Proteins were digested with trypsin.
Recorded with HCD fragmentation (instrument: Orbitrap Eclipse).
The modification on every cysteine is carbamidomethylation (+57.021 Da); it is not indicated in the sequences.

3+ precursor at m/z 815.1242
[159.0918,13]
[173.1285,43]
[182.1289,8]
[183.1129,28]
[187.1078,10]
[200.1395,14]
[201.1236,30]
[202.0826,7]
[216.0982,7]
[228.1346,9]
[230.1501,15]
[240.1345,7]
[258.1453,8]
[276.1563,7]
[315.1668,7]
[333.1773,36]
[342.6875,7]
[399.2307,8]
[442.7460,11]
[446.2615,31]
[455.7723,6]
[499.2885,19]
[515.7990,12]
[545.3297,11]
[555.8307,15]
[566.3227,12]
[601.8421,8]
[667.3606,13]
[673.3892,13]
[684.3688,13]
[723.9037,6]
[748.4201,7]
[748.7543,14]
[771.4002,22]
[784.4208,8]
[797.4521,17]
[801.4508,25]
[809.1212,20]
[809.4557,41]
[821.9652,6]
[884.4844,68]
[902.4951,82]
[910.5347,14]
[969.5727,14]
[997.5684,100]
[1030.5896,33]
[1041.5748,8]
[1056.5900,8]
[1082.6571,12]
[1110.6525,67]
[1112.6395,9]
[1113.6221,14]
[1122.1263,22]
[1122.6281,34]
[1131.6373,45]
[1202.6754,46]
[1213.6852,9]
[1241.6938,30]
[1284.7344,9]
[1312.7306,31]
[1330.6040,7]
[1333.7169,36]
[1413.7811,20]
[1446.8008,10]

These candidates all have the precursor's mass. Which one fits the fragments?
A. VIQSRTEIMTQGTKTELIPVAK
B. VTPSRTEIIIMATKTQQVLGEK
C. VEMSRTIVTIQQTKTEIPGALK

B = VTPSRTEIIIMATKTQQVLGEK.

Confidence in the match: confident
What each peak is: 276.1563 y2, 333.1773 y3, 446.2615 y4, 545.3297 y5, 673.3892 y6, 801.4508 y7, 902.4951 y8, 1030.5896 y9, 515.7990 y9++, 1131.6373 y10, 566.3227 y10++, 1202.6754 y11, 601.8421 y11++, 1333.7169 y12, 667.3606 y12++, 1446.8008 y13, 723.9037 y13++, 1122.1263 y20++, 748.4201 y20+++, 201.1236 b2, 771.4002 b7, 884.4844 b8, 442.7460 b8++, 997.5684 b9, 499.2885 b9++, 1110.6525 b10, 555.8307 b10++, 1241.6938 b11, 1312.7306 b12, 1413.7811 b13, 821.9652 b15++, 258.1453 y2-H2O, 315.1668 y3-H2O, 784.4208 y7-NH3, 1113.6221 y10-H2O, 183.1129 b2-H2O, 173.1285 a2, 969.5727 a9, 1082.6571 a10, 1284.7344 a12, 809.1212 p-H2O+++, 809.4557 p-NH3+++, 200.1395 internal-QV-CO, 228.1346 internal-QV, 230.1501 internal-TK, 684.3688 internal-PSRTEI, 748.7543 y20+++ isotope, 1122.6281 y20++ isotope